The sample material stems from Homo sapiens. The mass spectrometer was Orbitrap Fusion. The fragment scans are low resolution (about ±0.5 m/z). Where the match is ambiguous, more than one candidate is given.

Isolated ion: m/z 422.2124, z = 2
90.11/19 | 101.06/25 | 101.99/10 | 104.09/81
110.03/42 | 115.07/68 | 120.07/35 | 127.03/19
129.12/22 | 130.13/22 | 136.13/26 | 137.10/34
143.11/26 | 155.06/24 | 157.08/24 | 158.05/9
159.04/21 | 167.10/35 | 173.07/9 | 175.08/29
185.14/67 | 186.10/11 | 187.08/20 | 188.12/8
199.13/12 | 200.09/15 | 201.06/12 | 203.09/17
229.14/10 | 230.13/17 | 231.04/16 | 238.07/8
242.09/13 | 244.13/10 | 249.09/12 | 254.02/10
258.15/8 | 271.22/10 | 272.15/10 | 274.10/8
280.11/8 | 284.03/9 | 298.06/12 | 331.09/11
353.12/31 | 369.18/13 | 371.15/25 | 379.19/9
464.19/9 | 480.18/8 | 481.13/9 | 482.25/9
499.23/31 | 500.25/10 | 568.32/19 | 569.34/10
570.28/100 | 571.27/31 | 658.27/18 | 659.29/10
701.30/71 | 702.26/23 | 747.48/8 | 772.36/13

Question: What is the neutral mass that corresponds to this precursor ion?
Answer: The expression (m/z − 1.00728) × 2 evaluates to 842.410 Da.

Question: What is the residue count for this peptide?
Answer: It contains 7 residues.

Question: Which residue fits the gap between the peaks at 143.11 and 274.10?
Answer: A residue mass of 131.04, that of methionine (M), matches the observed gap of 130.99.

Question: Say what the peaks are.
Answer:
104.09	immonium M
115.07	a2
143.11	b2
159.04	immonium W
167.10	y1-H2O
185.14	y1
274.10	b3
353.12	y2-H2O
371.15	y2
499.23	y3
500.25	y3 13C
570.28	y4
571.27	y4 13C
701.30	y5
702.26	y5 13C
772.36	y6

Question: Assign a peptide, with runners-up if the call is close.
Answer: {"AAMAQWR(+10.01)": "99%"}

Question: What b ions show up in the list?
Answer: b2 and b3.

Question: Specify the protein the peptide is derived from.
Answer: ATP-dependent RNA helicase DDX54 (DDX54, Q8TDD1), residues 15 to 21.